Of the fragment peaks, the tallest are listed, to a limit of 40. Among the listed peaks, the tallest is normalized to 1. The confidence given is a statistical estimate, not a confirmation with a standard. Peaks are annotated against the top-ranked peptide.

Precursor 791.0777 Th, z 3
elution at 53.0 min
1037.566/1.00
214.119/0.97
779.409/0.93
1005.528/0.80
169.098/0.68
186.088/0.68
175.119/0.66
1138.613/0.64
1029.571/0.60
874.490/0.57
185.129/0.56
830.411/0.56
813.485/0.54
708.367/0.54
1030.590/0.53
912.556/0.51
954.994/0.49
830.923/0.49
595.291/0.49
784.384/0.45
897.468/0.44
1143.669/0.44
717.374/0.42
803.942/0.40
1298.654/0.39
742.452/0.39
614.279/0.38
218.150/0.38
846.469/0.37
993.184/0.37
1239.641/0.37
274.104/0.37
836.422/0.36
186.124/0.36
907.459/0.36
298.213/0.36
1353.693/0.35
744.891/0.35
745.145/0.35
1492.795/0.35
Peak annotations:
175.119,y1 +R
595.291,y4 +YEQ
708.367,y5 +L
779.409,y6 +A
907.459,y7 +Q
186.088,b2 +[+57.0215]-AG
First choice: [+57.0215]-AGFPPIHLAEINFQALYEQR, probability 35%

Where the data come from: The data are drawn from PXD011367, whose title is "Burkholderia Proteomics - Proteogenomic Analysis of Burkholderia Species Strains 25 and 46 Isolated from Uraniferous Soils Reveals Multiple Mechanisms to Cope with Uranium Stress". The sample material stems from Burkholderia sp. H5.7(2011). Sample details: strain: SRS-46; genome: SAMN08567954; material: cells; treatment: uranyl nitrate; dose: 1000 µM uranium; time: 1 day; medium: 4 M medium with 0.04% yeast extract. Proteins were cut into peptides with trypsin. Instrument = Q Exactive.